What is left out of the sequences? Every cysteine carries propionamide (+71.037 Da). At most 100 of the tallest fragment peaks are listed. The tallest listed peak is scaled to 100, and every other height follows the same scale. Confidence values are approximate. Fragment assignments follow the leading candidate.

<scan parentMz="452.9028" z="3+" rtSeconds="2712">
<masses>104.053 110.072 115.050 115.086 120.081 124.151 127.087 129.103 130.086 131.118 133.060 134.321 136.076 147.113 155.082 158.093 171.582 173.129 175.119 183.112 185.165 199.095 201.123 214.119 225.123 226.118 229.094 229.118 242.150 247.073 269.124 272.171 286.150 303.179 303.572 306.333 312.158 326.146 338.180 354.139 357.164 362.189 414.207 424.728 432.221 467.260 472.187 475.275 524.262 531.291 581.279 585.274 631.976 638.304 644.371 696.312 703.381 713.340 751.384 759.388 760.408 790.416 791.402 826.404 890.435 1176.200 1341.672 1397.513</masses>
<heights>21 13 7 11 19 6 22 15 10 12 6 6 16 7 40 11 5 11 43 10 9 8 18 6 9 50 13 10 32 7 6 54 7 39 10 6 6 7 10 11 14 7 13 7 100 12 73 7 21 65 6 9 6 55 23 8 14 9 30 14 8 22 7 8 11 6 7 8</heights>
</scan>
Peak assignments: y1 175.119; y2 303.179; y3 432.221; y4 531.291; y5 644.371; y6 759.388; y7 890.435; b2 242.150; b4 467.260; b6 713.340; b7 826.404; y1-NH3 158.093; y2-NH3 286.150; y3-H2O 414.207; b2-NH3 225.123; b5-NH3 581.279; b6-NH3 696.312; int. PQMD 472.187; int. PQMDL 585.274; Imm-M 104.053
Suggested sequence: IQPQMDLVEQR
Confidence: very strong, 99%
Modifications: none
Chemical formula: C57H97N17O19S
Monoisotopic mass: 1355.6867 Da
Mass error: -0.1 ppm
Intensity explained: 43%
Species: Bos taurus
Precursor neutral mass: 1355.687 Da

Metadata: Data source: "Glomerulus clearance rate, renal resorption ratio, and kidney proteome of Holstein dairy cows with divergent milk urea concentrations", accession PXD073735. Biological source: Bos taurus. The sample: strain: German Holstein; material: kidney cortex and medulla; medium: total mixed ration, 15% crude protein. Digestion of the proteins employed trypsin. Spectra from Q Exactive HF.